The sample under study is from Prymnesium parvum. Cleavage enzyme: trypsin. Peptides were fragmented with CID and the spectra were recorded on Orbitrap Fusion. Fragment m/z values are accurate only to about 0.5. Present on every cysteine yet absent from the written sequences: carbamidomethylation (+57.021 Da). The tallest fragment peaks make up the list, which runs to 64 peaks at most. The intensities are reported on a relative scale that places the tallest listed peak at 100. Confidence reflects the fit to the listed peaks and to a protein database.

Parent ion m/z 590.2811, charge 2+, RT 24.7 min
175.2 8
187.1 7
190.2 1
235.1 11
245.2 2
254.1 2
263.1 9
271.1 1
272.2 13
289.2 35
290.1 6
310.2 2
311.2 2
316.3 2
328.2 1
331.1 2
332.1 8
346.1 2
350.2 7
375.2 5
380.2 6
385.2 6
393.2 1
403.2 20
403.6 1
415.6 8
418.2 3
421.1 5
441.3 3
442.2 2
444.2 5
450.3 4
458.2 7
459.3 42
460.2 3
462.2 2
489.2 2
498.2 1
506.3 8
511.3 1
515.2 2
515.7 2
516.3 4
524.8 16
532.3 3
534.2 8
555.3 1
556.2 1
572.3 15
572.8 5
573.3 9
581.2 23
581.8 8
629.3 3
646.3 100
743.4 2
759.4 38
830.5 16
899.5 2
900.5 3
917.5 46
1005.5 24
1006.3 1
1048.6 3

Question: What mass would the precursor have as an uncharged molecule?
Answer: Using (m/z − 1.00728) × 2, the mass is 1178.548 Da.

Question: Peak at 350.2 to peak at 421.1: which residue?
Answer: The two peaks differ by 70.9; this matches alanine (A), residue mass 71.0.

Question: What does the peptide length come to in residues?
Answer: The peptide is 11 residues long.

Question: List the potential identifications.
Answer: {"MMSALGGNKDR": "near certain, 99%"}

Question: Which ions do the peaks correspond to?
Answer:
646.3  y6
917.5  y9
459.3  y9 2+
759.4  y7
1005.5  b10
581.2  precursor-H2O 2+
403.2  b4-H2O
830.5  y8
524.8  y10 2+
572.3  y5-NH3
272.2  y2-H2O
235.1  a2
263.1  b2
506.3  a5
332.1  b3-H2O
534.2  b5
175.2  y1
350.2  b3
290.1  y2
380.2  y7 2+
421.1  b4
450.3  y9-H2O 2+
516.3  b5-H2O
629.3  y6-NH3
418.2  y3
1048.6  y10
532.3  y4
900.5  y9-NH3
1006.3  b10 13C